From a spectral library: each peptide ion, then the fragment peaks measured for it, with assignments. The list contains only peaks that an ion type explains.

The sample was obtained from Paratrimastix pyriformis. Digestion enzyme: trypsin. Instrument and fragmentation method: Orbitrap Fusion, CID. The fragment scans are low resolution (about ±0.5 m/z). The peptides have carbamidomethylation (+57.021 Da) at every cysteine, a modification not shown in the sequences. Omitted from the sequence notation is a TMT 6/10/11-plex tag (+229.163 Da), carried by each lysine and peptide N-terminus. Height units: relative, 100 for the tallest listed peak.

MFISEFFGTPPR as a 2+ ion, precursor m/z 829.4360
476.2 [46] y8 2+; 508.4 [61] b2; 603.3 [53] b3-H2O; 820.4 [100] precursor-H2O 2+; 1037.5 [83] y9;
1131.8 [56] b7; 1150.8 [64] y10; 1289.8 [73] b9; 1297.8 [83] y11
Assignment confidence: 0.99

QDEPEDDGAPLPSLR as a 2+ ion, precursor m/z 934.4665
472.3 [6] y4; 473.3 [40] b2; 474.2 [3] b2 isotope; 574.3 [7] a3; 602.3 [31] b3;
682.5 [14] y6 or b4-NH3; 753.4 [2] y7; 810.5 [100] y8; 828.4 [5] b5; 943.4 [20] b6;
1058.6 [67] b7; 1059.7 [4] b7 isotope; 1115.5 [3] b8; 1158.7 [4] a9; 1186.7 [15] b9;
1266.8 [35] y12; 1267.7 [3] y12 isotope; 1395.8 [22] y13; 1397.0 [16] y13 isotope; 1510.9 [11] y14;
1693.9 [4] b14
Assignment confidence: 0.99

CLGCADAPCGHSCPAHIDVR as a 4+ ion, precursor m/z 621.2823
274.3 [43] y2; 390.2 [7] b1; 404.3 [5] y7 2+; 503.0 [81] y13 3+ or b2; 526.7 [100] y14 3+;
560.3 [12] b3; 639.4 [6] y5; 720.3 [11] b4; 753.5 [66] y13 2+; 838.5 [7] b13 2+;
846.8 [22] y15 2+; 906.4 [23] b6; 977.6 [13] b7; 978.6 [8] b7 isotope
Assignment confidence: 0.99